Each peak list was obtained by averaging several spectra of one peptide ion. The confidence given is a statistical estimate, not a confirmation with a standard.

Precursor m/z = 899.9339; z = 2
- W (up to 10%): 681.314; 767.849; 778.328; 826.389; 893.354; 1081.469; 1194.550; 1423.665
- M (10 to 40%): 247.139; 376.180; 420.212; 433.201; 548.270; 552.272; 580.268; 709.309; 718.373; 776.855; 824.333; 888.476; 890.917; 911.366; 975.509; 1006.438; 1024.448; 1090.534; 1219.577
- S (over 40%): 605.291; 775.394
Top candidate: FVEGFEDSLGLGQGSTR, 0.99
Theoretical neutral mass: 1797.8533 Da | Explained intensity: 98% | Backbone bonds with an ion: 13 of 16 | Residues the ladder does not order: G14-R17
Peak assignments: y4 420.21, y5 548.27, y6 605.29, y7 718.37, y8 775.39, y9 888.48, y10 975.51, y11 1090.53, y12 1219.58, y14 1423.67, y15++ 776.86, y16++ 826.39, b2 247.14, b3 376.18, b4 433.20, b5 580.27, b6 709.31, b7 824.33, b8 911.37, b9 1024.45, b10 1081.47, b11 1194.55, y15-H2O++ 767.85, b8-H2O 893.35, b9-H2O 1006.44, a5 552.27, a6 681.31, precursor-H2O++ 890.92

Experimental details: The origin of the sample is Zea mays. Precursors were fragmented using CID.